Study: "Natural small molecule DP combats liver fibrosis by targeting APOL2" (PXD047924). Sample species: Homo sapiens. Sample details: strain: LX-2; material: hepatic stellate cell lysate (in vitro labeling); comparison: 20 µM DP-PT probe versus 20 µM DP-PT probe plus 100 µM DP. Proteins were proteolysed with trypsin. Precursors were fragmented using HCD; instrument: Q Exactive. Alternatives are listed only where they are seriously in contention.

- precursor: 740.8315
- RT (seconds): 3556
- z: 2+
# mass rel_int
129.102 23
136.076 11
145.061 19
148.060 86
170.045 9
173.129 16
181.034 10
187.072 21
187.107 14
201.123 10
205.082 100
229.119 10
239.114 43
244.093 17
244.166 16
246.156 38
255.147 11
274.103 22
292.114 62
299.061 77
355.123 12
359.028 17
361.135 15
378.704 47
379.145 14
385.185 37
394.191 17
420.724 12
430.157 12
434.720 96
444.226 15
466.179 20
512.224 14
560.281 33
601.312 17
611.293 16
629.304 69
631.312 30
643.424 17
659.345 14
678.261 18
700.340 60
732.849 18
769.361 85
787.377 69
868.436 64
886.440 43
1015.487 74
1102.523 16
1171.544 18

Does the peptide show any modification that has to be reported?
No, nothing to report.

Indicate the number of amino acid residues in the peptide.
15 residues long.

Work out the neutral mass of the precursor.
1479.648 Da, i.e. (m/z − 1.00728) × 2.

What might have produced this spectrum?
HTFSGVASVESSSGE
Reliability: confident, 99%
Other candidates: nothing close

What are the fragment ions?
148.060 [y1+] | 205.082 [y2+] | 292.114 [y3+] | 379.145 [y4+] | 466.179 [y5+] | 239.114 [b2+] | 629.304 [b6+] | 700.340 [b7+] | 787.377 [b8+] | 394.191 [b8++] | 886.440 [b9+] | 1015.487 [b10+] | 1102.523 [b11+] | 187.072 [y2-H2O+] | 274.103 [y3-H2O+] | 361.135 [y4-H2O+] | 512.224 [b5-H2O+] | 611.293 [b6-H2O+] | 769.361 [b8-H2O+] | 385.185 [b8-H2O++] | 868.436 [b9-H2O+] | 434.720 [b9-H2O++] | 1171.544 [b12-H2O+] | 601.312 [a6+] | 145.061 [internal SG] | 187.107 [internal SV] | 201.123 [internal VE-CO] | 229.119 [internal VE]

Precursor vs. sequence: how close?
The calculated value is m/z 740.8312, and the resulting error is +0.5 ppm.

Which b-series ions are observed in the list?
b2, b6, b7, b8, b9, b10 and b11.

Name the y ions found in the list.
y1, y2, y3, y4 and y5.

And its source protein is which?
Alpha-2-HS-glycoprotein (AHSG, P12763, Bos taurus), residues 313 to 327.